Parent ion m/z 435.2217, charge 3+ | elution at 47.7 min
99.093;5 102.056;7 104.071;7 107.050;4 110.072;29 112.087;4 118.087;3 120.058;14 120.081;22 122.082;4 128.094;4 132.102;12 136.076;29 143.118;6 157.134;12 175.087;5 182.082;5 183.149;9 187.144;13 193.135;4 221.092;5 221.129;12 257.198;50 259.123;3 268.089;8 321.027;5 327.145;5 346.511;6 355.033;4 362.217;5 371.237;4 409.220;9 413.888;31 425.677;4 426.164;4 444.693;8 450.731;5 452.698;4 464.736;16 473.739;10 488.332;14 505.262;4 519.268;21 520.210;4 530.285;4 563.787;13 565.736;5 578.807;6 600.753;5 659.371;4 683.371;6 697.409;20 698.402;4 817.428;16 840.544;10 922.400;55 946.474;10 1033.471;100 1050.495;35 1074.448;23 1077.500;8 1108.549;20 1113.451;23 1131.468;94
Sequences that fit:
1) M(ox)PLESAYRHAL (confident)
Precursor mass error: +3.2 ppm | Explained intensity: 23% | Cleavages seen: 6 of 10 | Neutral mass: 1302.643 Da
Marked peaks:
102.056	imm(E)
110.072	imm(H)
112.087	imm(R-NH3)
132.102	y1
136.076	imm(Y)
409.220	y7 2+
413.888	parent-CH4SO 3+
464.736	y8-H2O 2+
473.739	y8 2+
530.285	y9 2+
578.807	y10 2+
659.371	y5
817.428	y7
946.474	y8
1108.549	b10-CH4SO

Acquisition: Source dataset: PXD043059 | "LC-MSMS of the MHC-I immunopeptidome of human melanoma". The sample derives from Homo sapiens. The sample: extract: MHC class I immunoprecipitated peptides. The peptides were not produced by a protease digestion step. MS/MS acquired on orbitrap.